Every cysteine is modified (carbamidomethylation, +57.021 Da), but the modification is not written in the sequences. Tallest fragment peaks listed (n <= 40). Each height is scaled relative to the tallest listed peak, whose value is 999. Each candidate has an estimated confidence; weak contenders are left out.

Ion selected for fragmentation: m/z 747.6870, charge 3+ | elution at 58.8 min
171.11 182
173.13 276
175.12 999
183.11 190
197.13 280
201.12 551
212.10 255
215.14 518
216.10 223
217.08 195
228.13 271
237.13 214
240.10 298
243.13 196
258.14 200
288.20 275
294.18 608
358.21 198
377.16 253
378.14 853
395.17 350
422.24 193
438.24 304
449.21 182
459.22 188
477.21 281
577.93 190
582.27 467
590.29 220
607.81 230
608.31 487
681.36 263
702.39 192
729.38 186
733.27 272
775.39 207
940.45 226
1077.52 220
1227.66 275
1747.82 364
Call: QEHVLFTHGDHCVTAASGFK
Certainty: 90%
Lower-ranked matches: n/a
Formula: C98H145N29O30S
Intensity explained: 36%
Source protein: GMP synthase (glutamine-hydrolyzing) (G4M0Y0)
Organism: Schistosoma mansoni
Measured neutral mass: 2240.039 Da
Order not shown by the fragments: Q1-H3, L5-D10, C12-V13, T14-A16, S17-G18, F19-K20
Peak assignments: internal ASG = 216.10, b2-H2O = 240.10, y2 = 294.18, b3-H2O = 377.16, b3-NH3 = 378.14, b3 = 395.17, y4 = 438.24, b4-NH3 = 477.21, b5-NH3 = 590.29, y7 = 681.36, y9 = 940.45, y10 = 1077.52, y16 = 1747.82

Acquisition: The sample comes from Schistosoma mansoni. Sample details: material: male posterior third (back end); time: adult, 45 days after mouse infection; sex: male. For digestion, trypsin was used.